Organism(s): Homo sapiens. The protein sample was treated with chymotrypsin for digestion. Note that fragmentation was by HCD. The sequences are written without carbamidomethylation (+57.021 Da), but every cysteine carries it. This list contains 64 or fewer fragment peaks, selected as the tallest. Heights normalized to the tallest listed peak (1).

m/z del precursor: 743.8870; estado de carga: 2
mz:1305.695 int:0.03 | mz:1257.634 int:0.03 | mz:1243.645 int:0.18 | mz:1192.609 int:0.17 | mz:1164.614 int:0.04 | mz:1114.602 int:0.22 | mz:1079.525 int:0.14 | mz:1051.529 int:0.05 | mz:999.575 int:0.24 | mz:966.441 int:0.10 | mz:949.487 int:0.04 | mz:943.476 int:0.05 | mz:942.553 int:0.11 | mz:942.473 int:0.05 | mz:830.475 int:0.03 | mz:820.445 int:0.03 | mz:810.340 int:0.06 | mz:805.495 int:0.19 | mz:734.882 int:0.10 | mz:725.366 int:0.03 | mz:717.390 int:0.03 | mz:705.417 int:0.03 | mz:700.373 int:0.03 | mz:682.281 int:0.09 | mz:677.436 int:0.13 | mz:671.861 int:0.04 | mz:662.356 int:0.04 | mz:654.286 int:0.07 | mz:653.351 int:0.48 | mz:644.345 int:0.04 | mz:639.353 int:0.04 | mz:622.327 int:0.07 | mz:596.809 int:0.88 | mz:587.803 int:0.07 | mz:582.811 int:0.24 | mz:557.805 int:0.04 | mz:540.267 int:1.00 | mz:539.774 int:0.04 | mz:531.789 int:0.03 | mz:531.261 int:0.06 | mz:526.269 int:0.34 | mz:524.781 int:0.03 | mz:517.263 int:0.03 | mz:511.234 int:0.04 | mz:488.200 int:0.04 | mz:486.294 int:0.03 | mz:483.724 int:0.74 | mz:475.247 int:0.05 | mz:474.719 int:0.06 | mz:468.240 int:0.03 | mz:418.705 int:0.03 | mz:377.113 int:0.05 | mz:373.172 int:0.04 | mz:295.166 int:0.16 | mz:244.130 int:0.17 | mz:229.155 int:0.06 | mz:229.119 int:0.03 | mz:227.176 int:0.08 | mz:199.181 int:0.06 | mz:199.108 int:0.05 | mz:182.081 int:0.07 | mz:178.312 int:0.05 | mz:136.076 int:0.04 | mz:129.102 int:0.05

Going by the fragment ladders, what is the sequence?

The neutral mass is 1485.759 Da for the 2+ precursor at m/z 743.8870.

For the y series, read from the C-terminus and start from water plus a proton (19.018):
y1 182.081: +163.063 = Y
y2 295.166: +113.085 = L/I
y 677.436: +382.270 = an open gap
y 805.495: +128.059 = Q
y 942.553: +137.058 = H
y 999.575: +57.022 = G
y 1114.602: +115.027 = D
y 1243.645: +129.043 = E
Intact peptide (MH+) less the final y ion: 243.12 = maybe D + K, or R + S; order not shown

b ladder, starting at 1.007 for a proton, read from the N-terminus:
b 244.130: +243.123 = maybe D + K, or R + S; order not shown
b 373.172: +129.042 = E
b 488.200: +115.028 = D
b 682.281: +194.081 = maybe G + H; order not shown
b 810.340: +128.059 = Q
b 966.441: +156.101 = R
b 1079.525: +113.084 = L/I
b 1192.609: +113.084 = L/I
b 1305.695: +113.086 = L/I
Between the last b ion and the whole peptide (MH+ - H2O): 163.06 = Y

Partial sequence: <243.123>EDGHQRLLLY. L is written for L/I.

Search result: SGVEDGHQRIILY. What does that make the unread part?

SGV accounts for the 243.123 gap (calc. 243.122).
Calculated mass 1485.758 Da; observed 1485.759 Da.

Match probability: 0.99
Peaks accounted for:
182.081	y1
295.166	y2
677.436	y5
805.495	y6
942.553	y7
999.575	y8
1114.602	y9
557.805	y9 2+
1243.645	y10
622.327	y10 2+
671.861	y11 2+
700.373	y12 2+
244.130	b3
373.172	b4
488.200	b5
682.281	b7
810.340	b8
966.441	b9
483.724	b9 2+
1079.525	b10
540.267	b10 2+
1192.609	b11
596.809	b11 2+
1305.695	b12
653.351	b12 2+
474.719	b9-H2O 2+
531.261	b10-H2O 2+
587.803	b11-H2O 2+
644.345	b12-H2O 2+
654.286	a7
1051.529	a10
1164.614	a11
734.882	p-H2O 2+
199.181	internal II-CO
227.176	internal II
229.119	internal VE
136.076	imm(Y)